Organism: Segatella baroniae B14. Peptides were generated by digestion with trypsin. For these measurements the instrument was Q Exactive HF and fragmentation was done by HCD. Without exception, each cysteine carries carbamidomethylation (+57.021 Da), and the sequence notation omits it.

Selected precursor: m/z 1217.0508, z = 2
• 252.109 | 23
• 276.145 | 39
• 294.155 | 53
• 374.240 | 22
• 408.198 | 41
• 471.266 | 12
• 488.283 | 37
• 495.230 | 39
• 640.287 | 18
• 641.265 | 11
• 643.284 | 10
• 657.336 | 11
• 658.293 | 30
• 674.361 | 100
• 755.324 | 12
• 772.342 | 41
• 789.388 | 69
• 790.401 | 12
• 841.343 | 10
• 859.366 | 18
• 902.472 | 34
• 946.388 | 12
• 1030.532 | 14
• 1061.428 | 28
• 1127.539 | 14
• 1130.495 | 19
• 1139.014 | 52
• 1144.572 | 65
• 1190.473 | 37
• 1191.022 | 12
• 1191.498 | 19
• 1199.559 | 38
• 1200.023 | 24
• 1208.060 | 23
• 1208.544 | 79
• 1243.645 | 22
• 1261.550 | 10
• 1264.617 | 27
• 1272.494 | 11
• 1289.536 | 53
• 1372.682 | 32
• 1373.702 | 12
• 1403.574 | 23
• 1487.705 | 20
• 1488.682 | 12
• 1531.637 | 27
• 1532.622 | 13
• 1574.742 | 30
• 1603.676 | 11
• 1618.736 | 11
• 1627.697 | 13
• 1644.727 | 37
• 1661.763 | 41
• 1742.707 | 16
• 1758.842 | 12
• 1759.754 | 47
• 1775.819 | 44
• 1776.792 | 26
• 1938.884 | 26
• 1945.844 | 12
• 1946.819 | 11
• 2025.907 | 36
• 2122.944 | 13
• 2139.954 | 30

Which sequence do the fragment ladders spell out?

The precursor sits at m/z 1217.0508 with charge 2+, so the neutral mass is 2432.087 Da.

Take water plus a proton (19.018) as the start and read the y series from the C-terminus:
y 374.240: +355.222 = a stretch of undetermined residues
y 488.283: +114.043 = N
y 674.361: +186.078 = W
y 789.388: +115.027 = D
y 902.472: +113.084 = L/I
y 1030.532: +128.060 = Q
y 1144.572: +114.040 = N
y 1243.645: +99.073 = V
y 1372.682: +129.037 = E
y 1487.705: +115.023 = D
y 1574.742: +87.037 = S
y 1661.763: +87.021 = S
y 1775.819: +114.056 = N
y 1938.884: +163.065 = Y
y 2025.907: +87.023 = S
y 2139.954: +114.047 = N
The whole peptide (MH+) lies 293.14 above the last y ion, matching a gap (could be H + R, in either order)

With a proton (1.007) as the starting point, the b ladder from the N-terminus reads:
b 294.155: +293.148 = a gap (could be H + R, in either order)
b 408.198: +114.043 = N
b 495.230: +87.032 = S
b 658.293: +163.063 = Y
b 772.342: +114.049 = N
b 859.366: +87.024 = S
b 1061.428: +202.062 = a gap (could be A + M, or D + S, in either order)
b 1190.473: +129.045 = E
b 1289.536: +99.063 = V
b 1403.574: +114.038 = N
b 1531.637: +128.063 = Q
b 1644.727: +113.090 = L/I
b 1759.754: +115.027 = D
b 1945.844: +186.090 = W

Combined: <gap 293.148>NSYNSSDEVNQLDWN<gap 355.222>. These steps give only the mass of each gap. Read L as L or I.

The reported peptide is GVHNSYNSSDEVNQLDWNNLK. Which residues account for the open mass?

Gap 293.148 -> GVH (293.149)
Gap 355.222 -> NLK (355.222)
Calculated mass 2432.099 Da; observed 2432.087 Da.

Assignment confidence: 99%
Peak identities: 374.240 is y3 | 488.283 is y4 | 674.361 is y5 | 789.388 is y6 | 902.472 is y7 | 1030.532 is y8 | 1144.572 is y9 | 1243.645 is y10 | 1372.682 is y11 | 1487.705 is y12 | 1574.742 is y13 | 1661.763 is y14 | 1775.819 is y15 | 1938.884 is y16 | 2025.907 is y17 | 2139.954 is y18 | 1139.014 is y19++ | 294.155 is b3 | 408.198 is b4 | 495.230 is b5 | 658.293 is b6 | 772.342 is b7 | 859.366 is b8 | 1061.428 is b10 | 1190.473 is b11 | 1289.536 is b12 | 1403.574 is b13 | 1531.637 is b14 | 1644.727 is b15 | 1759.754 is b16 | 1945.844 is b17 | 657.336 is y5-NH3 | 1127.539 is y9-NH3 | 2122.944 is y18-NH3 | 1130.495 is y19-NH3++ | 276.145 is b3-H2O | 640.287 is b6-H2O | 641.265 is b6-NH3 | 1627.697 is b15-NH3 | 1742.707 is b16-NH3 | 1261.550 is a12 | 1208.060 is parent-H2O++ | 1208.544 is parent-NH3++ | 252.109 is int(HN)